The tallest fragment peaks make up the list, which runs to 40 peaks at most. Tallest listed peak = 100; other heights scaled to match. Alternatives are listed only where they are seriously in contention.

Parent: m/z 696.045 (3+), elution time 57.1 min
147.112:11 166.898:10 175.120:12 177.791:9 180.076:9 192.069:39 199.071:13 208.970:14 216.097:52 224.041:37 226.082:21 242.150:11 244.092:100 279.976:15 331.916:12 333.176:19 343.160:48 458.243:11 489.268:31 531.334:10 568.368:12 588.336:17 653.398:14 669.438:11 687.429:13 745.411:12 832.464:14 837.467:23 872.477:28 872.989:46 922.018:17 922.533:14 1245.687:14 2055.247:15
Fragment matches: {"y(1)+ +K": 147.112, "y(3)+ +GE": 333.176, "y(5)+ +GV": 489.268, "y(6)+ +V": 588.336, "y(8)+ +MI": 832.464, "y(12)+": 1245.687, "y(18)++": 872.477, "y(19)++ +V": 922.018, "b(2)+ +NE": 244.092, "b(3)+ +V": 343.160, "b(2)-H2O+": 226.082, "a(2)+": 216.097, "int(VAA)": 242.150}
Possible identities:
1. NEVAALTAAGKEVMIVGVGEK	90%
PTMs: none | Monoisotopic mass: 2085.1140 Da | Explained intensity: 52% | Backbone bonds with an ion: 8 of 20 | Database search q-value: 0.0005 | Source protein: ATP synthase F(1) complex subunit gamma, mitochondrial (Atp5f1c, Q91VR2) | Order not fixed by the main ion series: N1-E2, A4-A9, G10-V13, M14-I15, G17-V18, G19-E20

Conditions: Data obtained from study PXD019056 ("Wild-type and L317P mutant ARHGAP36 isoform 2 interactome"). The sample was sourced from Mus musculus. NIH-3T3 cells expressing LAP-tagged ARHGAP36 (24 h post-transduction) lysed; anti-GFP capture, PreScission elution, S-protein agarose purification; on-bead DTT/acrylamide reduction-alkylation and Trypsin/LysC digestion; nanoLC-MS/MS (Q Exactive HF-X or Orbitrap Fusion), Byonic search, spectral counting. Recorded for this sample: strain: NIH-3T3; material: fibroblast cells; treatment: retroviral transduction of ARHGAP36-LAP; time: 24 hours after transduction; medium: DMEM with 10% calf serum; extract: LAP tandem affinity purification (anti-GFP and S-protein beads), on-bead digest. Protease used: trypsin.